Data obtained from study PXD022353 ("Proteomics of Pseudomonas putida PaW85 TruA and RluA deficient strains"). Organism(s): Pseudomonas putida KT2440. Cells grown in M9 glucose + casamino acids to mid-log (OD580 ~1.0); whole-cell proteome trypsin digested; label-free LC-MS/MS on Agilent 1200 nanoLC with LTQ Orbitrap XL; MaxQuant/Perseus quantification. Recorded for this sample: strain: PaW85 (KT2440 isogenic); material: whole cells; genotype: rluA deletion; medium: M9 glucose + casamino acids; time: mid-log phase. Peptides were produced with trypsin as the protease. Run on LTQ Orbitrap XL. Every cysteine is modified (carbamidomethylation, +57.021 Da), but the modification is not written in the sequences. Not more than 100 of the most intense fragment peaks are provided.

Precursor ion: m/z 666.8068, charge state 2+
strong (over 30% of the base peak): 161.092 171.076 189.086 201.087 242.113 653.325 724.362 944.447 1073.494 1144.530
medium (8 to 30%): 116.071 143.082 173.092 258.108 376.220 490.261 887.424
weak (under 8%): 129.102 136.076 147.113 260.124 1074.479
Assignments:
- 129.102: y1-18
- 136.076: Y immonium
- 147.113: y1
- 161.092: a2
- 171.076: b2-18
- 173.092: int TA
- 189.086: b2
- 201.087: int AE
- 242.113: b3-18
- 258.108: int AEG
- 260.124: b3
- 376.220: y3
- 490.261: y4
- 653.325: y5
- 724.362: y6
- 887.424: y7
- 944.447: y8
- 1073.494: y9
- 1144.530: y10
Candidates, best first:
1. STAEGYAYNTQK | confident
PTMs: none; Elemental formula: C57H85N15O22; Theoretical neutral mass: 1331.5994 Da; Share of listed intensity explained: 92%; Bonds covered: 9 of 11; Source protein: 6,7-dihydropteridine reductase (nfnB, Q88K59); Location: 63-74; Species: Pseudomonas putida; Neutral mass: 1331.599 Da